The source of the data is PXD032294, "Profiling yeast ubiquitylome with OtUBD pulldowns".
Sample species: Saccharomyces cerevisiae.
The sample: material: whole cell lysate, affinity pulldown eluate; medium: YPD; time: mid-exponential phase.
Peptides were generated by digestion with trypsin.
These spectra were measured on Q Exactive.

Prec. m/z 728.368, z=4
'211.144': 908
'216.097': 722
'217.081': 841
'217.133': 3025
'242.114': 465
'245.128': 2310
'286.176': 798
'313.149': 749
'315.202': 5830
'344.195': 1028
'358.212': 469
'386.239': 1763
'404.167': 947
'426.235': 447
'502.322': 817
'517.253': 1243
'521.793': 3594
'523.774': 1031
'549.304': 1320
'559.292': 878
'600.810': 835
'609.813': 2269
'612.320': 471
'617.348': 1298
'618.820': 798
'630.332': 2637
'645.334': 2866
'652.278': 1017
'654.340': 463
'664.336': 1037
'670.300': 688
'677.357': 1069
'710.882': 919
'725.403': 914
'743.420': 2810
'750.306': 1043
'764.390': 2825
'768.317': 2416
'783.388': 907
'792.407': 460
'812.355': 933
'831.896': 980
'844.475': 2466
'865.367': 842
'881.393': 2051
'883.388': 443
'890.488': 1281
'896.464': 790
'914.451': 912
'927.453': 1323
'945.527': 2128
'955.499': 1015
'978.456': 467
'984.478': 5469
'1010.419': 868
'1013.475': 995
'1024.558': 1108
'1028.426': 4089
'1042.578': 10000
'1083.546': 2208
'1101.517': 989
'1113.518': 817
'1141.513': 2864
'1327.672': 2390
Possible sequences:
* EHHLIIFSSATALYPFVGYSQYAPAK [0.90]
Mods: none | Explained intensity: 51% | Backbone bonds with an ion: 17 of 25 | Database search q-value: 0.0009 | Source protein: 3-ketodihydrosphingosine reductase TSC10 (TSC10, P38342) | Species: Saccharomyces cerevisiae | Measured neutral mass: 2909.443 Da | Stretches of unproven order: E1-H3, S8-T11, P15-F16, P24-K26
Fragment matches:
216.097: internal SQ
217.133: internal PF-CO
245.128: internal PF
286.176: internal TAL
315.202: y3
344.195: internal PFV
386.239: y4
404.167: b3
517.253: b4
523.774: b9-H2O++
549.304: y5
559.292: b10-H2O++
609.813: b11-H2O++
612.320: b5-H2O
618.820: b11++
630.332: b5
645.334: b12-H2O++
654.340: b12++
664.336: y12++
677.357: y6
710.882: b13++
725.403: b6-H2O
743.420: b6
764.390: y7
792.407: b14++
890.488: b7
927.453: y8
984.478: y9
1083.546: y10
1327.672: y12